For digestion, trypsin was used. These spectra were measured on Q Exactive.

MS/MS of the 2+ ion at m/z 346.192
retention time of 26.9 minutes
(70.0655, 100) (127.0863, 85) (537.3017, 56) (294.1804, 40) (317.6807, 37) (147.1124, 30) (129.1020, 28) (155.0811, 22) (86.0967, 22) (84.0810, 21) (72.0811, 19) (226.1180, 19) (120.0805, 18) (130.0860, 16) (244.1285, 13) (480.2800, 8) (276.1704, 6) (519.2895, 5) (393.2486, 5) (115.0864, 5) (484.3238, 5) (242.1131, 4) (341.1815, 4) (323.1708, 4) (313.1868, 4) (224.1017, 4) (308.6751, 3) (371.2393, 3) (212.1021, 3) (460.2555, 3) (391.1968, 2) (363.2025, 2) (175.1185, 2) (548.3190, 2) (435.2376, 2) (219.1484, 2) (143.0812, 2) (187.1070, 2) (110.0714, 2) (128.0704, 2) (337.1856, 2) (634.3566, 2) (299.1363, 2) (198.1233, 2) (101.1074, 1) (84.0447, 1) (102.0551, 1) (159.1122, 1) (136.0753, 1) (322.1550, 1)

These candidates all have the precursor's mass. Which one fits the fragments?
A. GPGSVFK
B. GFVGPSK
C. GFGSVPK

GPGSVFK, labeled A. The b and y ion matches total 10 for A, 3 for B and 3 for C.

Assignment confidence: very strong, 99%
Explained peaks: immonium P (70.0655), immonium V (72.0811), immonium K-NH3 (84.0810), immonium K (101.1074), immonium F (120.0805), a2 (127.0863), y1-H2O (129.1020), y1-NH3 (130.0860), y1 (147.1124), b2 (155.0811), internal SV-CO (159.1122), internal SV (187.1070), b3 (212.1021), internal PGS-H2O (224.1017), internal GSV-H2O (226.1180), internal PGS (242.1131), internal GSV (244.1285), y2-H2O (276.1704), y2 (294.1804), b4 (299.1363), y6-H2O++ (308.6751), y6++ (317.6807), p-H2O++ (337.1856), internal PGSV (341.1815), internal GSVF (391.1968), y3 (393.2486), y4 (480.2800), y5-H2O (519.2895), y5 (537.3017), y6 (634.3566)